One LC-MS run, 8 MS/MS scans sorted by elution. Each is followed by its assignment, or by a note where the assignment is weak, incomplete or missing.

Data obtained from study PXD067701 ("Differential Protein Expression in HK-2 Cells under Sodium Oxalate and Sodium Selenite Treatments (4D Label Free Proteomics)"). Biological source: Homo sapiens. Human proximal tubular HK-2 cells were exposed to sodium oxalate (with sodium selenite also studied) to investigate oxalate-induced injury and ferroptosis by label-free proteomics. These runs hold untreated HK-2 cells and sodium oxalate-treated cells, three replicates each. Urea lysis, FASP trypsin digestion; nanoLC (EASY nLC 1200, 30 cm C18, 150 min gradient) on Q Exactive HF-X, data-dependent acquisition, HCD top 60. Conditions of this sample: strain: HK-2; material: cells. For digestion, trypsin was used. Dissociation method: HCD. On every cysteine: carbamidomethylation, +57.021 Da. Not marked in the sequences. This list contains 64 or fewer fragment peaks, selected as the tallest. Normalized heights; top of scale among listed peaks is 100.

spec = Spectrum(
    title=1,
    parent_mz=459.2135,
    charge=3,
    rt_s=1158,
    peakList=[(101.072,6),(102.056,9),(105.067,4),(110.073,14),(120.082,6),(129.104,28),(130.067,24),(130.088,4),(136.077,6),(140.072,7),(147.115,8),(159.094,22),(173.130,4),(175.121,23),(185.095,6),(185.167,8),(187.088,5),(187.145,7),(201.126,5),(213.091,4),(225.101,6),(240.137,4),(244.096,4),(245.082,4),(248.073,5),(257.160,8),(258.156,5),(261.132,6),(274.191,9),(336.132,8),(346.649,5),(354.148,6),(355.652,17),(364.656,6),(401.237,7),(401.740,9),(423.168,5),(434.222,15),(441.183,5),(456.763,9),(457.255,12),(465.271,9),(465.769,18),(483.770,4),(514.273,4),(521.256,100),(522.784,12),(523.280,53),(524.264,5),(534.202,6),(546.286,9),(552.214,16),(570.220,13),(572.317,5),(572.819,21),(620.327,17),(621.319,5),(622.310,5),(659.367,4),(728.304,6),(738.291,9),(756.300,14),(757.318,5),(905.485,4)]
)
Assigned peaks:
| m/z | ion |
|---|---|
| 521.256 | y4 |
| 175.121 | y1 |
| 159.094 | imm(W) |
| 620.327 | y5 |
| 552.214 | b5-H2O |
| 434.222 | y3 |
| 756.300 | b6 |
| 110.073 | imm(H) |
| 570.220 | b5 |
| 102.056 | a1 |
| 274.191 | y2 |
| 738.291 | b6-H2O |
| 336.132 | b3-H2O |
| 257.160 | y2-NH3 |
| 728.304 | a6 |
| 354.148 | b3 |
| 261.132 | y4++ |
| 225.101 | SH internal |
| 423.168 | b4-H2O |
| 248.073 | SC internal |
| 441.183 | b4 |
Call: ESHSEWVSCVR
Posterior probability: 99%
PTMs: only the fixed ones
Protein match: Small ribosomal subunit protein RACK1 (RACK1, P63244)
Specificity: one end was not made by the enzyme

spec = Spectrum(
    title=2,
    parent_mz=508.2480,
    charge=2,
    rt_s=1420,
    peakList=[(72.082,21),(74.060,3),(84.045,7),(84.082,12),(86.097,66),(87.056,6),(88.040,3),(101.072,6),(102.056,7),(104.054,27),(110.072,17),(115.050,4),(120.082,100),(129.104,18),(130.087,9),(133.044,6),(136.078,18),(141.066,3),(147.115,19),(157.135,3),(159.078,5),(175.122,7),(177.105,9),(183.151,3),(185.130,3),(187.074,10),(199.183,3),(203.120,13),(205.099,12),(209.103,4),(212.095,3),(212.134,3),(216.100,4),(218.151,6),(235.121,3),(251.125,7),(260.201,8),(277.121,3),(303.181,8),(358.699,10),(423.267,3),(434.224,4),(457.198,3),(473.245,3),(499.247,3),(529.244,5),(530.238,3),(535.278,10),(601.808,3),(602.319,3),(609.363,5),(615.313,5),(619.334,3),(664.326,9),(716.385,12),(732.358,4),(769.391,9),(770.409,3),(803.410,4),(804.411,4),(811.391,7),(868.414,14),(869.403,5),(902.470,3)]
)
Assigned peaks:
| m/z | ion |
|---|---|
| 120.082 | imm(F) |
| 147.115 | y1 |
| 129.104 | y1-H2O |
| 868.414 | y8 |
| 84.082 | imm(K-NH3) |
| 205.099 | b2 |
| 535.278 | y5 |
| 130.087 | y1-NH3 |
| 177.105 | a2 |
| 664.326 | y6 |
| 84.045 | imm(E-H2O) |
| 811.391 | y7 |
| 102.056 | imm(E) |
| 218.151 | y2 |
| 209.103 | y4-NH3++ |
| 434.224 | y4 |
| 74.060 | imm(T) |
Call: FGFETSEAK
Posterior probability: 99%
PTMs: none
Protein match: Major vault protein (MVP, Q14764)
Specificity: one end was not made by the enzyme

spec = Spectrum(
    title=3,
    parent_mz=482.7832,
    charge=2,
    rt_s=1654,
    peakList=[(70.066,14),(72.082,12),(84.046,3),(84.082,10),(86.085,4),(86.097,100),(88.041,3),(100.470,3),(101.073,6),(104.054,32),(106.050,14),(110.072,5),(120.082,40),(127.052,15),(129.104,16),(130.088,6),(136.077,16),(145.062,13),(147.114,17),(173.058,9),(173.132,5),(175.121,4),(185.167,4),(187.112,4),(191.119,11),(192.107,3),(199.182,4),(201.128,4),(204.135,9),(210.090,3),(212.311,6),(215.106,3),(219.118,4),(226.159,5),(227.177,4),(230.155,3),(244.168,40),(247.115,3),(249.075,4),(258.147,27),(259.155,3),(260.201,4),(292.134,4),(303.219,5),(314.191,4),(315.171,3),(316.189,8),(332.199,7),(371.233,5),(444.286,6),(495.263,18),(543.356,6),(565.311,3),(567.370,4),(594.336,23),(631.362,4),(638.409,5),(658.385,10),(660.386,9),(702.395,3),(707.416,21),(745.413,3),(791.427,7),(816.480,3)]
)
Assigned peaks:
| m/z | ion |
|---|---|
| 86.097 | imm(L/I) |
| 258.147 | b3 |
| 594.336 | y5 |
| 707.416 | y6 |
| 495.263 | y4 |
| 147.114 | y1 |
| 129.104 | y1-H2O |
| 136.077 | imm(Y) |
| 127.052 | b2-H2O |
| 145.062 | b2 |
| 72.082 | imm(V) |
| 84.082 | imm(K-NH3) |
| 204.135 | y2 |
| 332.199 | y3 |
| 130.088 | y1-NH3 |
| 101.073 | imm(Q) |
| 371.233 | b4 |
| 199.182 | LL-CO internal |
| 227.177 | LL internal |
| 187.112 | y2-NH3 |
| 292.134 | YQ internal |
| 84.046 | imm(Q-NH3) |
| 315.171 | y3-NH3 |
| 230.155 | a3 |
Call: SGLLVYQGK
Posterior probability: 99%
PTMs: none
Protein match: NADH-cytochrome b5 reductase 3 (CYB5R3, P00387)
Specificity: one end was not made by the enzyme

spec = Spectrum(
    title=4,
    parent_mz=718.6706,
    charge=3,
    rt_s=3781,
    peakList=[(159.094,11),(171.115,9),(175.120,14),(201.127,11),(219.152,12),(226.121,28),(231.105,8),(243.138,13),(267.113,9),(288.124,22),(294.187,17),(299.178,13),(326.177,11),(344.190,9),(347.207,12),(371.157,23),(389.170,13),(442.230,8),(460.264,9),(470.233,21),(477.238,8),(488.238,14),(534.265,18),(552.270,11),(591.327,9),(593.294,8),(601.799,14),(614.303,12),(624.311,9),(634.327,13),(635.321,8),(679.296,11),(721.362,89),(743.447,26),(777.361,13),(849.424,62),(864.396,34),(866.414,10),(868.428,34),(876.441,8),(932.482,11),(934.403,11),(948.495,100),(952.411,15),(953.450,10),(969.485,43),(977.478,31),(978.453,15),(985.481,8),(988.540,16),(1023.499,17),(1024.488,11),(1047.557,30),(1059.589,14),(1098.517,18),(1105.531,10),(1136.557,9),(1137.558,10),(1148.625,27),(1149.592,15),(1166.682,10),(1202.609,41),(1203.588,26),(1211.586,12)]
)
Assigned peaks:
| m/z | ion |
|---|---|
| 864.396 | y6 |
| 977.478 | y7 |
| 601.799 | y9++ |
| 175.120 | y1 |
| 777.361 | y5 |
| 614.303 | y4 |
| 159.094 | imm(W) |
| 1105.531 | y8 |
| 267.113 | b2 |
Call: EHPSNNWSPQLSYFEYR
Posterior probability: 90%
PTMs: none
Protein match: Laminin subunit gamma-2 (LAMC2, Q13753)
Specificity: one end was not made by the enzyme

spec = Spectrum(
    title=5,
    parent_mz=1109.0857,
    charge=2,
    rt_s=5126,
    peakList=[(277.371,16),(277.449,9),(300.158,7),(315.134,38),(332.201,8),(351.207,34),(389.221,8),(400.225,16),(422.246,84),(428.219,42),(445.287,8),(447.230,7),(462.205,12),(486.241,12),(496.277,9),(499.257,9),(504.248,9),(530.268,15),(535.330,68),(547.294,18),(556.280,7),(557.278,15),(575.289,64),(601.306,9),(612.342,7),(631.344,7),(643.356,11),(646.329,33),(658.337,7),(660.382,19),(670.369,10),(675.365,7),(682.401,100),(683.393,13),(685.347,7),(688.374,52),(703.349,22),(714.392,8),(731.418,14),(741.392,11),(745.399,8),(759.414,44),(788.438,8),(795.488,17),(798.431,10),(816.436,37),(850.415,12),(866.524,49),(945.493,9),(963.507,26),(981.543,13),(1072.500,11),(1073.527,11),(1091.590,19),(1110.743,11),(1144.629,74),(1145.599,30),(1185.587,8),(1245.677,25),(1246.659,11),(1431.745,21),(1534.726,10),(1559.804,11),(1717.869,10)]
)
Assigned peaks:
| m/z | ion |
|---|---|
| 1144.629 | y10 |
| 1245.677 | y11 |
| 1431.745 | y12 |
| 850.415 | y15-H2O++ |
| 1073.527 | b10 |
| 1559.804 | y13 |
| 1717.869 | y15 |
| 658.337 | b7 |
| 300.158 | b3 |
Call: TPTSLSAQWTPPNVQLTGYR
Posterior probability: 60%
Competing matches: something unlisted (prob. 40%)

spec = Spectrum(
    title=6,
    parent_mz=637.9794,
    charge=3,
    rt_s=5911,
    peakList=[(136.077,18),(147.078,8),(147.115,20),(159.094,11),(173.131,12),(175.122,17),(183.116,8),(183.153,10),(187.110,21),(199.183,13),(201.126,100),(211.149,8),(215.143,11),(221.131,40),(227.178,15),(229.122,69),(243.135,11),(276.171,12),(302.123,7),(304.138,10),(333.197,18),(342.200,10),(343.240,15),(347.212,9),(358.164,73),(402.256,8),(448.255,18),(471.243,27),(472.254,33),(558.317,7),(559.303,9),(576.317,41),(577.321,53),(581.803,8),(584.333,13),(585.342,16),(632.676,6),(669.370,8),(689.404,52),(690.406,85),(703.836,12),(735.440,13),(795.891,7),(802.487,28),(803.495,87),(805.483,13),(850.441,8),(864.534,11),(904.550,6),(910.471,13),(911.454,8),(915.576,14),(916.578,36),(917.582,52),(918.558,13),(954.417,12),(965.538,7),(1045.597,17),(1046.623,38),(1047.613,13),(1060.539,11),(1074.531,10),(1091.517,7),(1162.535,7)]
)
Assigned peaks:
| m/z | ion |
|---|---|
| 147.115 | y1 |
| 136.077 | imm(Y) |
| 333.197 | y2 |
| 703.836 | y11++ |
| 159.094 | imm(W) |
| 304.138 | b3-H2O |
| 147.078 | a2 |
| 1162.535 | y9 |
| 795.891 | y13++ |
Call: SSFAILMAHYDVEDWK
Posterior probability: 65%
Competing matches: something unlisted (prob. 35%)

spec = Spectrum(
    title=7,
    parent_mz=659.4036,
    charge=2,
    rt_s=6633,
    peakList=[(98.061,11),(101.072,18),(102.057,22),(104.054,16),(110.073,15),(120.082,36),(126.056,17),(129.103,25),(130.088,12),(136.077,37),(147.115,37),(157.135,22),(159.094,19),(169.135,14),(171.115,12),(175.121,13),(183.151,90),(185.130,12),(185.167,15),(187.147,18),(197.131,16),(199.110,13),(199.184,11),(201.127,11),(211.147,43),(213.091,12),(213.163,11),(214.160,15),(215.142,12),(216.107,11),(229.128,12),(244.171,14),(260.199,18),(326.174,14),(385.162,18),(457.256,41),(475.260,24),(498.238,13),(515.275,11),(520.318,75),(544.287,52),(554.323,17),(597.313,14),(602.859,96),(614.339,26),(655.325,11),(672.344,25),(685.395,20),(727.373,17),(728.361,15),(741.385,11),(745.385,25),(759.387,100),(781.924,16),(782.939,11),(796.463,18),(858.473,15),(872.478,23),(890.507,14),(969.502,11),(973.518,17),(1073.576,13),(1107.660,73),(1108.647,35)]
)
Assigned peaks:
| m/z | ion |
|---|---|
| 602.859 | y10++ |
| 183.151 | a2 |
| 520.318 | y4 |
| 1107.660 | y9 |
| 211.147 | b2 |
| 136.077 | imm(Y) |
| 147.115 | y1 |
| 129.103 | y1-H2O |
| 475.260 | PTIY internal |
| 685.395 | b6 |
| 796.463 | y6 |
| 260.199 | y2 |
| 554.323 | y9++ |
| 130.088 | y1-NH3 |
Call: LPPTIYIPYLK
Posterior probability: 99%
PTMs: none
Protein match: Nuclear pore complex protein Nup205 (NUP205, Q92621)
Specificity: one end was not made by the enzyme

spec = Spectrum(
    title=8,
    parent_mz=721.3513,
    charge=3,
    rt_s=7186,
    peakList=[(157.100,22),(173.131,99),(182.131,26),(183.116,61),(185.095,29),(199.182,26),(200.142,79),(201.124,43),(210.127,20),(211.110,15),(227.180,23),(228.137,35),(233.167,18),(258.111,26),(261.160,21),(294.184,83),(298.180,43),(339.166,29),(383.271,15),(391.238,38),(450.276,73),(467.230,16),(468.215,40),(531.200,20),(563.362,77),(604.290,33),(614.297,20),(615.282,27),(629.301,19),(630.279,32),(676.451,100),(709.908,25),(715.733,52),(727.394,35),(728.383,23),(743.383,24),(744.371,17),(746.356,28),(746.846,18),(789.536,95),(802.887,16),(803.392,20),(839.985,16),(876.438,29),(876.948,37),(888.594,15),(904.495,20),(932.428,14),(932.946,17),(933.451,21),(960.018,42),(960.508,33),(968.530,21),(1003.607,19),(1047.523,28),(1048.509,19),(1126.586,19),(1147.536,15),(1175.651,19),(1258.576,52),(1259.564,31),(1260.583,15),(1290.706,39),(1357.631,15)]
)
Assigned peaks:
| m/z | ion |
|---|---|
| 173.131 | a2 |
| 183.116 | b2-H2O |
| 201.124 | b2 |
| 1047.523 | y9 |
| 743.383 | y6-NH3 |
Call: SIVGFFDDSFSEAHSEFLK
Posterior probability: 50%
Competing matches: something unlisted (prob. 50%)